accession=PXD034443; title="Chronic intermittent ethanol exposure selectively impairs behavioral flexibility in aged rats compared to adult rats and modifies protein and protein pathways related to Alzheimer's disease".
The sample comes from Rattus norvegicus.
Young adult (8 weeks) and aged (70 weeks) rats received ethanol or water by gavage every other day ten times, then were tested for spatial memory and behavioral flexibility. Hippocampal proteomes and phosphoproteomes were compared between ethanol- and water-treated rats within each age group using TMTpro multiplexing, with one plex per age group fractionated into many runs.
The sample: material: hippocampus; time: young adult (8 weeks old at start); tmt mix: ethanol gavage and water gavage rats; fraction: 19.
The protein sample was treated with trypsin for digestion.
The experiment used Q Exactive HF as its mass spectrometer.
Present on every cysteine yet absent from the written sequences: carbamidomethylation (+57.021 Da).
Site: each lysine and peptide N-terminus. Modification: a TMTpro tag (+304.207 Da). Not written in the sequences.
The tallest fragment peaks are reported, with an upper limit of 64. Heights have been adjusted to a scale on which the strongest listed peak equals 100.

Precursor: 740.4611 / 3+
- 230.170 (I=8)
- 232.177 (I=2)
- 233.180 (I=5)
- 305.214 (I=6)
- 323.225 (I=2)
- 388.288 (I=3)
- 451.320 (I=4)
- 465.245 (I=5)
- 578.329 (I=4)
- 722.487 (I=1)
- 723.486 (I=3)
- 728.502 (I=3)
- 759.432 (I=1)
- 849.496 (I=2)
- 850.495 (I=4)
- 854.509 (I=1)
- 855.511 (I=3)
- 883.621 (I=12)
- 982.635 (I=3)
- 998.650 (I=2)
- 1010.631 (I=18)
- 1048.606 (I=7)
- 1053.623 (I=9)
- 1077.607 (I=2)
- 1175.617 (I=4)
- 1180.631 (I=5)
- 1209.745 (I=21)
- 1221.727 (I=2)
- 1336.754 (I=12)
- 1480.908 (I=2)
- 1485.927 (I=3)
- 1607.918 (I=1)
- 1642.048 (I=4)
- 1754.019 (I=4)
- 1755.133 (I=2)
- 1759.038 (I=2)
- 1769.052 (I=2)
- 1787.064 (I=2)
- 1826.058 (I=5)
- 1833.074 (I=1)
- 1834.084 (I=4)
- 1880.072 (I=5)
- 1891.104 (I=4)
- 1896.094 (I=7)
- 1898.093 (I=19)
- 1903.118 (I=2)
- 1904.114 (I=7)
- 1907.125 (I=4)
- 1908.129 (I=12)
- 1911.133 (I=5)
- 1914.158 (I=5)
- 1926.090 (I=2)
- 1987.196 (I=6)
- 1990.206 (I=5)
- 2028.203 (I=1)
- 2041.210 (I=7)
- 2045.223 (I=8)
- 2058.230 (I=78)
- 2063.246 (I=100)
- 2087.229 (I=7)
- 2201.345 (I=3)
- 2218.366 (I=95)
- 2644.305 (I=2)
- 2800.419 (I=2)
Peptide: CIKPNDKK
Match confidence: 99%
Chemical formula: C74[13C]28H175N17[15N]8O25S
Monoisotopic mass: 2218.3614 Da
Intensity explained: 17%
Bonds covered: 6 of 7
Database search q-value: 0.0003
Peak identities: 305.214: cleaved tag, 451.320: y1, 465.245: b1, 578.329: b2, 883.621: y2, 982.635: a3, 998.650: y3, 1010.631: b3, 1209.745: y5, 1221.727: b5, 1336.754: b6, 1642.048: y6, 1755.133: y7, 1769.052: b7